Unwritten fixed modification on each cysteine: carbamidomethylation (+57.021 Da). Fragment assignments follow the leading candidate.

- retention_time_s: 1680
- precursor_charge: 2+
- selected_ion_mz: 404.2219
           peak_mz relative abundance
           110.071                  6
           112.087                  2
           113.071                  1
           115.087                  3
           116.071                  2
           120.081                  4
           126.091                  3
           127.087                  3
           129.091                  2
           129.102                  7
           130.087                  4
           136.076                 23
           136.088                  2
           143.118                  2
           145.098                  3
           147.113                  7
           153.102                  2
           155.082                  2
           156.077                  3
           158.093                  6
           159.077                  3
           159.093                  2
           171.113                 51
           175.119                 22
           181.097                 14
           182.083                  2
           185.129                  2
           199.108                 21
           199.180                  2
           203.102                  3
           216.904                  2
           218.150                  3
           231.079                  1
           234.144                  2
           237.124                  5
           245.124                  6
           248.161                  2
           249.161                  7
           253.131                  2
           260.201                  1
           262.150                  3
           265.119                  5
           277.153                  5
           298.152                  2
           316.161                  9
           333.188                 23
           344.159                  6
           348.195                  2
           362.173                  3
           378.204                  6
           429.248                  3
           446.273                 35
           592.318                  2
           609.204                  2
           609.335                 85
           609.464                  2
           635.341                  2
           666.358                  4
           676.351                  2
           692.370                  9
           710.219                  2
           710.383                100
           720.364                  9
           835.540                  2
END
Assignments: y1 +R (175.119) | y2 +S (262.150) | y3 +A (333.188) | y4 +L (446.273) | y5 +Y (609.335) | y6 +T (710.383) | b2 +PT (199.108) | b3 +Y (362.173) | y1-NH3 (158.093) | y2-NH3 (245.124) | y3-NH3 (316.161) | y4-NH3 (429.248) | y6-H2O (692.370) | b2-H2O (181.097) | b3-H2O (344.159) | a2 (171.113) | AS internal (159.077) | LA internal (185.129) | TY-CO internal (237.124) | YL-CO internal (249.161) | TY internal (265.119) | YL internal (277.153) | YLA internal (348.195) | TYL internal (378.204) | imm R-NH3 (112.087) | imm Y (136.076)
Candidates, best first:
1. PTYLASR [0.99]
Elemental formula: C36H58N10O11; Calculated monoisotopic mass: 806.4287 Da; Precursor mass error: +0.7 ppm; Bond coverage: 6 of 6; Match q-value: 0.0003; Order not shown by the fragments: none

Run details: Sample source (organism): Homo sapiens. Recorded for this sample: material: laser-microdissected kidney biopsy tissue (FFPE); clinical group: idiopathic nephrotic syndrome. Protein cleavage by trypsin. Fragmentation: HCD; instrument: Orbitrap Exploris 480.